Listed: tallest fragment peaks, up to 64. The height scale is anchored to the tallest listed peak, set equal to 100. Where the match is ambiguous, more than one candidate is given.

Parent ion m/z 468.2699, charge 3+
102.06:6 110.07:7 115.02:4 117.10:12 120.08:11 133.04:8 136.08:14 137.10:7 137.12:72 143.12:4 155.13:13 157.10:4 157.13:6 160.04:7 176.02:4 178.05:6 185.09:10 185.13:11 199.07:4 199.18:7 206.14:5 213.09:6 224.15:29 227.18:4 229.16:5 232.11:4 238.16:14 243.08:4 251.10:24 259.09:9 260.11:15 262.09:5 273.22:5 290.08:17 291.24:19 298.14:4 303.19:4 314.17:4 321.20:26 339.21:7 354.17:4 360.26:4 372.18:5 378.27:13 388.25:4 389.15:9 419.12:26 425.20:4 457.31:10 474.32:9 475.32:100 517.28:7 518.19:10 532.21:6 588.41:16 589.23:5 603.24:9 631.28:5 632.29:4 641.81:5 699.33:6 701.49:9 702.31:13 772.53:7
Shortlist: {"VC(+57.02)EEIAIIPSK(+8.01)K(+8.01)": 0.99}
Modifications: carbamidomethylation on C2, a heavy SILAC label on K11 and a heavy SILAC label on K12 | Monoisotopic mass: 1401.7872 Da | Explained intensity: 60% | Bond coverage: 10 of 11 | Protein: Small ribosomal subunit protein eS17 (RPS17, P08708) | Location: 34-45 | Taxon: Homo sapiens | Precursor neutral mass: 1401.788 Da | Residues whose order the peaks leave open: V1-C2
Peak labels: 102.06 is E immonium | 133.04 is C(cam) immonium | 137.12 is y1-H2O | 155.13 is y1 | 229.16 is y4-H2O++ | 232.11 is a2 | 238.16 is y4++ | 260.11 is b2 | 273.22 is y2-H2O | 291.24 is y2 | 303.19 is internal-PSK(+8.01)-H2O | 314.17 is internal-EIA | 321.20 is internal-PSK(+8.01) | 354.17 is internal-EEI-H2O | 360.26 is y3-H2O | 372.18 is internal-EEI | 378.27 is y3 | 389.15 is b3 | 419.12 is internal-C(+57.02)EE | 457.31 is y4-H2O | 475.32 is y4 | 518.19 is b4 | 532.21 is internal-C(+57.02)EEI | 588.41 is y5 | 631.28 is b5 | 701.49 is y6 | 702.31 is b6 | 772.53 is y7

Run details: The biological source of the sample is Homo sapiens. The sample: strain: HEK293; material: cells; extract: streptavidin pulldown; silac mix: light naive cells vs heavy SBP-tagged eIF4A1-expressing cells. Cleavage enzyme: trypsin. Source instrument: Q Exactive.